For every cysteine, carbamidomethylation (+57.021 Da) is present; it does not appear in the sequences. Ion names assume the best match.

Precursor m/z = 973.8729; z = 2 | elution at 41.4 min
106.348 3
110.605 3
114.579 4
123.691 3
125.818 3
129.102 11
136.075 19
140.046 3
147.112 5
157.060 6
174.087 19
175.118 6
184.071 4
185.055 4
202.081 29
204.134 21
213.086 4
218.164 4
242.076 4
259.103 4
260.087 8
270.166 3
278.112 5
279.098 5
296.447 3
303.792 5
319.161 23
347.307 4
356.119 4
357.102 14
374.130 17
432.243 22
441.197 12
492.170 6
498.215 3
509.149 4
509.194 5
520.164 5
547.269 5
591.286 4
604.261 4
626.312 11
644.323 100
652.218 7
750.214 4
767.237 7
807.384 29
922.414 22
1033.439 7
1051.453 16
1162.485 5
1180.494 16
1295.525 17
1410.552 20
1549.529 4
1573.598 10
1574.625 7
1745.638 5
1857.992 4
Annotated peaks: {"147.11": "y1", "204.13": "y2", "319.16": "y3", "432.24": "y4", "547.27": "y5", "644.32": "y6", "807.38": "y7", "922.41": "y8", "1051.45": "y9", "1180.49": "y10", "1295.53": "y11", "1410.55": "y12", "1573.60": "y13", "202.08": "b2", "259.10": "b3", "374.13": "b4", "652.22": "b6", "767.24": "b7", "129.10": "y1-H2O", "626.31": "y6-H2O", "1033.44": "y9-H2O", "1162.49": "y10-H2O", "184.07": "b2-H2O", "185.06": "b2-NH3", "242.08": "b3-NH3", "356.12": "b4-H2O", "357.10": "b4-NH3", "520.16": "b5-NH3", "750.21": "b7-NH3", "174.09": "a2", "213.09": "internal PD", "260.09": "internal SGD", "279.10": "internal DY", "441.20": "internal PDLD", "498.22": "internal PDLDG", "509.15": "internal DYDD", "136.08": "imm. Y"}
Peptide: NSGDYDDEEDYPDLDGK - 99%
Modified residues: none
Formula: C80H111N19O38
Calculated mass: 1945.7337 Da
Precursor error: -1.3 ppm
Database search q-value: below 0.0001
Source protein: Allograft inflammatory factor 1-like isoform X1 (LOC116296482, A0A6P8I5U8)
Residues: 32-48
Measured neutral mass: 1945.731 Da

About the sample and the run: Sample origin: Actinia fragacea. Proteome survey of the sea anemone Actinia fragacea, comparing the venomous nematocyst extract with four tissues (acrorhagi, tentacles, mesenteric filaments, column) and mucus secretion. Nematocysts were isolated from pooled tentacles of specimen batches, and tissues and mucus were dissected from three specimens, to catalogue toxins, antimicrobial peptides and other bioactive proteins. Conditions of this sample: material: nematocysts; extract: SDT buffer protein extract, trypsin digest. Digestion of the proteins employed trypsin. Mass spectrometer used: Q Exactive HF.